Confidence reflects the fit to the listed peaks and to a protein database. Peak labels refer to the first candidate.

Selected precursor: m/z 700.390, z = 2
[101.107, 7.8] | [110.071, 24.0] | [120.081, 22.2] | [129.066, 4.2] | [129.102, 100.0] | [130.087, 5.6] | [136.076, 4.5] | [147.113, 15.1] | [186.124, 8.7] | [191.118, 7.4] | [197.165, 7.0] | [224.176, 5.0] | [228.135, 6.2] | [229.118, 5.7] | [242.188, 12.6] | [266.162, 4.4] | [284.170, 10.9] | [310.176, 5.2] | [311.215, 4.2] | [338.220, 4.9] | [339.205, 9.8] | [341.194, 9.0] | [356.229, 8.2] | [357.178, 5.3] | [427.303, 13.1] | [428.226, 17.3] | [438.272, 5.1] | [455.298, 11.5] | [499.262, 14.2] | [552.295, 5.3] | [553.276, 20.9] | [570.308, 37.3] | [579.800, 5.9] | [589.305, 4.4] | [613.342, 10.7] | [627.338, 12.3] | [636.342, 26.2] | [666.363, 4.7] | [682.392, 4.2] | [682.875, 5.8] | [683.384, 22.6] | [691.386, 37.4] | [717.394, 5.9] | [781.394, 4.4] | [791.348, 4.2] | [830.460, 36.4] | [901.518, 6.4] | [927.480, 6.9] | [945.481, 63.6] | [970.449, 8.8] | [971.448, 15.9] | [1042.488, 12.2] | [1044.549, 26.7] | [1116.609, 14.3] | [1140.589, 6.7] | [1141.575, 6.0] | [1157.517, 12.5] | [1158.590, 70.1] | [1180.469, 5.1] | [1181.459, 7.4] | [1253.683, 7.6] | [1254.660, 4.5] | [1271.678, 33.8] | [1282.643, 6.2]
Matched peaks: 101.11 is a1+, 110.07 is Imm-H, 120.08 is Imm-F, 129.10 is y1-H2O+, 130.09 is y1-NH3+, 147.11 is y1+, 224.18 is b2-H2O+, 228.14 is int(LN), 242.19 is b2+, 266.16 is y2-H2O+, 284.17 is y2+, 338.22 is b3-H2O+, 339.21 is b3-NH3+, 341.19 is y3+, 356.23 is b3+, 427.30 is a4+, 428.23 is y4+, 438.27 is b4-NH3+, 455.30 is b4+, 499.26 is y5+, 552.30 is y6-H2O+, 553.28 is y6-NH3+, 570.31 is y6+, 579.80 is y11++, 627.34 is b12++, 636.34 is y12++, 666.36 is y7-NH3+, 683.38 is y7+, 691.39 is precursor-H2O++, 717.39 is b6+, 830.46 is y8+, 901.52 is b8+, 927.48 is y9-H2O+, 945.48 is y9+, 1044.55 is y10+, 1116.61 is b11+, 1140.59 is y11-H2O+, 1141.58 is y11-NH3+, 1158.59 is y11+, 1254.66 is y12-NH3+, 1271.68 is y12+
Candidate peptides:
1. KLNVDFIAASGHK: 99%
Modifications: none
Elemental formula: C63H102N18O18
Cleavages seen: 12 of 12
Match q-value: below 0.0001
From protein: O-phospho-L-seryl-tRNA:Cys-tRNA synthase (MMP1240, Q6LXV6)
Protein positions: 206-218
Species: Methanococcus maripaludis
Neutral mass: 1398.765 Da
Residues whose order the peaks leave open: none

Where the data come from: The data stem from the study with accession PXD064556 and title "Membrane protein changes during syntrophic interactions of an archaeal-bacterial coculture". The study covers Nitratidesulfovibrio vulgaris str. Hildenborough and Methanococcus maripaludis S2. The sample: treatment: monoculture; material: whole cells; medium: CCMA medium, anaerobic, 37 °C; time: stationary phase. Protease for the digest: trypsin. Acquisition details: instrument Orbitrap Exploris 480, fragmentation HCD.